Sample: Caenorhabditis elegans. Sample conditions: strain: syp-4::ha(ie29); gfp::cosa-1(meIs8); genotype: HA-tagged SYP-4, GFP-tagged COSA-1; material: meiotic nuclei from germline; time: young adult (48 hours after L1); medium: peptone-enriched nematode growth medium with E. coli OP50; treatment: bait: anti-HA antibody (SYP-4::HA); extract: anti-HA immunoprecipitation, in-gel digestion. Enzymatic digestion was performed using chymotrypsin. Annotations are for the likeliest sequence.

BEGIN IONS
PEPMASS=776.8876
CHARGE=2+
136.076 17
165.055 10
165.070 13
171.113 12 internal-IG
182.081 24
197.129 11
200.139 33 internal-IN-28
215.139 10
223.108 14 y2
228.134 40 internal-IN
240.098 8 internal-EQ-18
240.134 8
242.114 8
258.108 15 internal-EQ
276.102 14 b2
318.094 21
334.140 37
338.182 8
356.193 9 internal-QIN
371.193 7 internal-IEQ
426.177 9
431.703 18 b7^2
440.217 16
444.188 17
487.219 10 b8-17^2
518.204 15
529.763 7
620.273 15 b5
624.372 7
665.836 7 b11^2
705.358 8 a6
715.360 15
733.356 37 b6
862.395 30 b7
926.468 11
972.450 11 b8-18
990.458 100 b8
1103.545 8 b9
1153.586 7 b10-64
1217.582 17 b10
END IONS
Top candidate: M(+15.99)QKSEIEQINIGF
Chance of being right: 0.99
Could also be: none
PTMs: oxidation on M1
Formula: C67H109N17O23S
Theoretical neutral mass: 1551.7603 Da
Intensity explained: 61%
Bond coverage: 8 of 12
From protein: Large ribosomal subunit protein mL38 (mrpl-38, Q9BL86)
Location: 80-92
Measured neutral mass: 1551.761 Da